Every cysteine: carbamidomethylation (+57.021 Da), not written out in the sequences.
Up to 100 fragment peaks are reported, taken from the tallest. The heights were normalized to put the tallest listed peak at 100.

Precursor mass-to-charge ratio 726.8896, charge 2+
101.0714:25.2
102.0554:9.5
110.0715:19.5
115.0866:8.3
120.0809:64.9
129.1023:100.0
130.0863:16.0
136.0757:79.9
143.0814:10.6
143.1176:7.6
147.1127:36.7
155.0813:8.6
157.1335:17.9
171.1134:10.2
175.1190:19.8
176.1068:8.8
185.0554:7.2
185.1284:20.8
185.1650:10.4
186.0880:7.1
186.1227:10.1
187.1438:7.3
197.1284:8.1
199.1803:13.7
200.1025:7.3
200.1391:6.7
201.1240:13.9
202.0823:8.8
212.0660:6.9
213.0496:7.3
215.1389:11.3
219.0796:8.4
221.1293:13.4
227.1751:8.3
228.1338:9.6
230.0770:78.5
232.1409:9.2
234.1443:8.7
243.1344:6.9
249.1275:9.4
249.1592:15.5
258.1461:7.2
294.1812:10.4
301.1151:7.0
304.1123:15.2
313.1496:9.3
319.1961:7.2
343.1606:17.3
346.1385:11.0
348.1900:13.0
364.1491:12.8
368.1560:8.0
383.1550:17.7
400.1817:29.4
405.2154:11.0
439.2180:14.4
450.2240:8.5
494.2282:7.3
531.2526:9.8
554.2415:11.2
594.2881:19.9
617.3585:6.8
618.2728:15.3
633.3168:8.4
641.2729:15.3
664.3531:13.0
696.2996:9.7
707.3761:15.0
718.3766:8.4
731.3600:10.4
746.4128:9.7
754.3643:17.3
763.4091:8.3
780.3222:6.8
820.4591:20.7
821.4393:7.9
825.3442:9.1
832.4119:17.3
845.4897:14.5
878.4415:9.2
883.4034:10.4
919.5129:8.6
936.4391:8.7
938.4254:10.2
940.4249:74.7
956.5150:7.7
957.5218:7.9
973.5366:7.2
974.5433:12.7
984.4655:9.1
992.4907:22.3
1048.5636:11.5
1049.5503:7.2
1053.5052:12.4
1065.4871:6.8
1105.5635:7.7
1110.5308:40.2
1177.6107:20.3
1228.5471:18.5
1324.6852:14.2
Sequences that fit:
- KFEEVLLGDQFK | 0.99
Precursor error: -1.0 ppm | Share of listed intensity explained: 27% | Cleavages seen: 9 of 11 | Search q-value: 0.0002 | Stretches of unproven order: G8-Q10
Matched peaks:
101.0714: imm Q
102.0554: imm E
120.0809: imm F
129.1023: y1-H2O
130.0863: y1-NH3
147.1127: y1
294.1812: y2
405.2154: b3
594.2881: y5
633.3168: b5
707.3761: y6
718.3766: prec-NH3++
746.4128: b6
820.4591: y7
919.5129: y8
1048.5636: y9
1177.6107: y10
1324.6852: y11
Another precursor seems to contribute: DNLGIGELSDYEK [z=2] - b2 230.0770, b3 343.1606, b4 400.1817, y3 439.2180, y6 754.3643, y7 883.4034, y8 940.4249, y9 1053.5052, y10 1110.5308

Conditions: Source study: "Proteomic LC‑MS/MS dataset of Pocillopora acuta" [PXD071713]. Sampled organism(s): Pocillopora acuta. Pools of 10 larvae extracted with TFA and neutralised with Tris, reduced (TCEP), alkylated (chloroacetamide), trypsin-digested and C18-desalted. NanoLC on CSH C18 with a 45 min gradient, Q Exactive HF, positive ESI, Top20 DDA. Experimental condition: material: whole larvae (pool of 10); time: stage 4 settler. Digestion was done with trypsin. Mass spectrometer: Q Exactive HF. Fragmentation method: HCD.